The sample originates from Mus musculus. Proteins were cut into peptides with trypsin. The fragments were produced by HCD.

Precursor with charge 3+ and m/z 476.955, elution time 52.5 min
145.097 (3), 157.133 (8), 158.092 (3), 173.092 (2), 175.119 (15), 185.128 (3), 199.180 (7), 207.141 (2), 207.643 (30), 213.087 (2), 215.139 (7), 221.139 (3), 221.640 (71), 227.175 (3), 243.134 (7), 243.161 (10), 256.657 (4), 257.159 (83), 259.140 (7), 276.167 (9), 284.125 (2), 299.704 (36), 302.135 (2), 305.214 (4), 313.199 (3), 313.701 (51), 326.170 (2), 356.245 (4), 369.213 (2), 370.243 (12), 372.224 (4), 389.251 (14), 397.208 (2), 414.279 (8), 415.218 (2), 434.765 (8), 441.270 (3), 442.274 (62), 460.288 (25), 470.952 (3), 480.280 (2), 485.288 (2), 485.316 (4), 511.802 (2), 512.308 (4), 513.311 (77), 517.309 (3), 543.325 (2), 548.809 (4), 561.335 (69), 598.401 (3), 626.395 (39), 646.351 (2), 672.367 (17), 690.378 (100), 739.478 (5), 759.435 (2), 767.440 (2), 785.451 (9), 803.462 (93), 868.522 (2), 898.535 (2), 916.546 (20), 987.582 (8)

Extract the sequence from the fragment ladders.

The precursor, m/z 476.955 with charge state 3+, has neutral mass 1427.843 Da.

Here is the y series, read from the C-terminus and starting from water plus a proton (19.018):
y1 175.119: +156.101 = R
y2 276.167: +101.048 = T
y3 389.251: +113.084 = L/I
y4 460.288: +71.037 = A
y5 561.335: +101.047 = T
y6 690.378: +129.043 = E
y7 803.462: +113.084 = L/I
y8 916.546: +113.084 = L/I
y9 987.582: +71.036 = A
Subtract the last y ion from the whole peptide (MH+): 441.27 = H with the terminal +304.21

b-ion ladder, read starting at the N-terminus, from a single proton (1.007):
b1 442.274: +441.267 = H with the terminal +304.21
b2 513.311: +71.037 = A
b3 626.395: +113.084 = L/I
b4 739.478: +113.083 = L/I
b5 868.522: +129.044 = E

The matching sequence is (+304.21)-HALLETALTR, which has a calculated mass of 1427.842 Da. These steps cannot tell L from I.

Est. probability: 0.99
Annotated peaks:
ion	m/z
y1	175.12
y2	276.17
y3	389.25
y4	460.29
y5	561.34
y6	690.38
y7	803.46
y8	916.55
y9	987.58
b1	442.27
b1^2+	221.64
b2	513.31
b2^2+	257.16
b3	626.40
b3^2+	313.70
b4	739.48
b4^2+	370.24
b5	868.52
b5^2+	434.77
b6^2+	485.29
y1-NH3	158.09
y2-NH3	259.14
y3-NH3	372.22
y5-H2O	543.33
y6-H2O	672.37
y7-H2O	785.45
y8-H2O	898.54
b7-H2O^2+	511.80
a1	414.28
a2	485.32
a3	598.40
prec-H2O^3+	470.95
internal TA-CO	145.10
internal AL-CO	157.13
internal TA	173.09
internal AL	185.13
internal LL-CO	199.18
internal LT	215.14
internal LL	227.18
internal LE	243.13
internal ETA-H2O	284.13
internal ETA	302.14
internal LETA	415.22
whole tag	305.21